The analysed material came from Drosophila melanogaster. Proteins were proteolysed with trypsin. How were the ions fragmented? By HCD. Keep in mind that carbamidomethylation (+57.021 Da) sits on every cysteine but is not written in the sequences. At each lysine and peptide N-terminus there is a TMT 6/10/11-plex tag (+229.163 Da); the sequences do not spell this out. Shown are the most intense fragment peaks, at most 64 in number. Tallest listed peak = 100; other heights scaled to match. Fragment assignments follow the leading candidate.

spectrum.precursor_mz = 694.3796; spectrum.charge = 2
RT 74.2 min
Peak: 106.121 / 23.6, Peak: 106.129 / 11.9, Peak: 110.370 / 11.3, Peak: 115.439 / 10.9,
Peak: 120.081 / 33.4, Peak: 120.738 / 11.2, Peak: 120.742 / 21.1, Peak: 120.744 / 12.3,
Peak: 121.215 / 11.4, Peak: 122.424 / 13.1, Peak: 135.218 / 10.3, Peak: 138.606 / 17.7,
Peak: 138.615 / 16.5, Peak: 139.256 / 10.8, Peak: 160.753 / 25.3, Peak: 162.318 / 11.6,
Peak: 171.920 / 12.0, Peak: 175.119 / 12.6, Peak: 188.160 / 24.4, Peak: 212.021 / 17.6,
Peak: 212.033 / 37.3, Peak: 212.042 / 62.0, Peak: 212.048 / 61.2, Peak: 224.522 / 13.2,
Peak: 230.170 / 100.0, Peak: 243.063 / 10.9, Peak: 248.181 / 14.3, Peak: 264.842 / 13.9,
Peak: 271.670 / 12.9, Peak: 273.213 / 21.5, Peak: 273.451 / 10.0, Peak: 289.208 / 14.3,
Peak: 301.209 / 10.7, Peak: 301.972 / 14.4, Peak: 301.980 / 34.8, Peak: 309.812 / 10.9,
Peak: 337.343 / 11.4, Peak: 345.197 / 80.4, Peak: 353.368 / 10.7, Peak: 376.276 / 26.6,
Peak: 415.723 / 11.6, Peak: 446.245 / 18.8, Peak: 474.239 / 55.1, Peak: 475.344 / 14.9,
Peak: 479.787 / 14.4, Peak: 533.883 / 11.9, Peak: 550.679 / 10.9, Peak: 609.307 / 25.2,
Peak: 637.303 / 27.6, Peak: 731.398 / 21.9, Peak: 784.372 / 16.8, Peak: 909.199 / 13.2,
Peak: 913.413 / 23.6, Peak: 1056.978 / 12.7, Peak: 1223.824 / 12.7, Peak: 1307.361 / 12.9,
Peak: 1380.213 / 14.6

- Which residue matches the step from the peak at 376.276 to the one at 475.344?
  That is a gap of 99.068, so it matches valine (V) (residue mass 99.068).

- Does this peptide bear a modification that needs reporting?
  No.

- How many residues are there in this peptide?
  Residues: 7.

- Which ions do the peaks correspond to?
    376.276 y1
  475.344 y2
  345.197 b1
  474.239 b2
  637.303 b3
  784.372 b4
  913.413 b5
  446.245 a2
  609.307 a3
  120.081 imm. F
  230.170 tag ion

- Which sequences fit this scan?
  DEYFEVK
Assignment confidence: 0.98

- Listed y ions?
  y1 and y2.

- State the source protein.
  LD01937p (Dmel\CG12567, Q7PLS1), residues 109 to 115.

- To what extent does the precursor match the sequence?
  Calculated m/z 694.3791 implies an error of +0.7 ppm.

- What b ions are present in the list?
  b1, b2, b3, b4 and b5.